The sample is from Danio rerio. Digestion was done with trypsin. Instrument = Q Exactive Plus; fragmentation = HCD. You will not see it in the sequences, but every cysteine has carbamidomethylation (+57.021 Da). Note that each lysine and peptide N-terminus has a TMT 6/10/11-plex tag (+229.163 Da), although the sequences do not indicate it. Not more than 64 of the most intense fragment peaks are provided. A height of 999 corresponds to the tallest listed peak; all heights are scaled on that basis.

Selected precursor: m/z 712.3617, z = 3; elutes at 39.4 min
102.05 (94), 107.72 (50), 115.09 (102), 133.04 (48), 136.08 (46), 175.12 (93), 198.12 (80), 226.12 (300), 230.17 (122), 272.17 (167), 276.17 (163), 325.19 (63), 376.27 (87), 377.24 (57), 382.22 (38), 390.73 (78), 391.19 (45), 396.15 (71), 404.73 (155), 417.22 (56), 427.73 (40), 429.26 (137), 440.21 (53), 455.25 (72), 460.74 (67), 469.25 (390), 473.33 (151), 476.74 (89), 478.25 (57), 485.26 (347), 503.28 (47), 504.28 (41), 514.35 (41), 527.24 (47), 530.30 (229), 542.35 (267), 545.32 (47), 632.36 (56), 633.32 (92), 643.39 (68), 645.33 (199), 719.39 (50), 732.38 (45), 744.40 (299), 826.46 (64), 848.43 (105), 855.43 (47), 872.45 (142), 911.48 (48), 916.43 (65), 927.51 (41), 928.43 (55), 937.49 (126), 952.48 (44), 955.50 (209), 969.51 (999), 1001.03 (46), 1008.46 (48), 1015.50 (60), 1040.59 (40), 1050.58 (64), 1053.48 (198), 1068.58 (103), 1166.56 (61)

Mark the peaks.
175.12: y1 +R
417.22: y3 +NQ
530.30: y4 +L
645.33: y5 +D
744.40: y6 +V
872.45: y7 +Q
969.51: y8 +P
485.26: y8++
429.26: b2 +AQ
542.35: b3 +L
643.39: b4 +T
1053.48: b7 +S(+79.97)NE
1166.56: b8 +I
855.43: y7-NH3
427.73: y7-H2O++
952.48: y8-NH3
476.74: y8-NH3++
826.46: b6-H3PO4
955.50: b7-H3PO4
1068.58: b8-H3PO4
514.35: a3
198.12: int PQ-CO
226.12: int PQ
325.19: int PQV
440.21: int PQVD
102.05: imm E
230.17: intact tag

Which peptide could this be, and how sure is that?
{"AQLTS(+79.97)NEIPQVDLNQR": "secure"}